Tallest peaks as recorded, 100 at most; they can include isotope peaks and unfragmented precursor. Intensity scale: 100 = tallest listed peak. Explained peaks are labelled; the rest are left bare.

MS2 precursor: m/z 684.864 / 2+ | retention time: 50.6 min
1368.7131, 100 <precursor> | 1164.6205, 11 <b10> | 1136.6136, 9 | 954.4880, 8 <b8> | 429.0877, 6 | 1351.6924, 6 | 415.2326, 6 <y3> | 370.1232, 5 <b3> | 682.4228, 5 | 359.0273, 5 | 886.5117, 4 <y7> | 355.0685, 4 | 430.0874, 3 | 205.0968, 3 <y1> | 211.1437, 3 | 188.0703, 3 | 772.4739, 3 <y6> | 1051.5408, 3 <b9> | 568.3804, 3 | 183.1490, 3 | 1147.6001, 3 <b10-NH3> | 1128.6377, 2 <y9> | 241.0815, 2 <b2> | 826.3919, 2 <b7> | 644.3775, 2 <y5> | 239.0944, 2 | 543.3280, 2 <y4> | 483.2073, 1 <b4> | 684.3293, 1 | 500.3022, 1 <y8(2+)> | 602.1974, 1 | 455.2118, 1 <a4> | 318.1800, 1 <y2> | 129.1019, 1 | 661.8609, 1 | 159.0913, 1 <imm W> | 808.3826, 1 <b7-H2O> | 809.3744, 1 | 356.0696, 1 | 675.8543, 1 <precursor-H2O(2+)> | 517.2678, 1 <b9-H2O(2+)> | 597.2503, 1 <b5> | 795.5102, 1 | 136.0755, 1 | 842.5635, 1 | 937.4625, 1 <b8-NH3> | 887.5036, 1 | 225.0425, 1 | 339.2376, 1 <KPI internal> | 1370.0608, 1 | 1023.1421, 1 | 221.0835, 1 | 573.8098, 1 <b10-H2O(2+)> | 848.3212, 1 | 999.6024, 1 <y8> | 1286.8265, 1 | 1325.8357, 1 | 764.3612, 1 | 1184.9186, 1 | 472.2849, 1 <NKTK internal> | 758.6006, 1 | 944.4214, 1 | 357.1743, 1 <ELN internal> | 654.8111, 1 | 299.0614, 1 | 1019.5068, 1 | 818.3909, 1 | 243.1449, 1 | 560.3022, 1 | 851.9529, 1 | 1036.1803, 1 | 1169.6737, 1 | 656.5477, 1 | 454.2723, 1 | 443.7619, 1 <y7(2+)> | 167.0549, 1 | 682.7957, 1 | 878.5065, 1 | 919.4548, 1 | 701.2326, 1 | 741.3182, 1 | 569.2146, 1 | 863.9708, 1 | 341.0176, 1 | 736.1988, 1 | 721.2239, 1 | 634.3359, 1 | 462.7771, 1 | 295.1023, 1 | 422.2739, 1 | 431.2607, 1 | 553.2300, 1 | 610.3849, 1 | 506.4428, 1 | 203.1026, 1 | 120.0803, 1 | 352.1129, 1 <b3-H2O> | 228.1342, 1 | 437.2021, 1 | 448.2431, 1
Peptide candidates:
1. [-17.0265]-QEELNKTKPIW: 99%
PTMs: cyclisation to pyroglutamate on the N-terminus | Calculated mass: 1367.7085 Da | Share of listed intensity explained: 66% | Order not shown by the fragments: Q1-E2

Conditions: organism=Homo sapiens. Conditions of this sample: strain: C8166; material: T cell line cells; treatment: HIV-1 IIIB infection; extract: HLA class I-bound peptides (W6/32 immunoprecipitation). Keep in mind that nobody digested this sample with a protease before measuring it. Instrument | Orbitrap Fusion Lumos.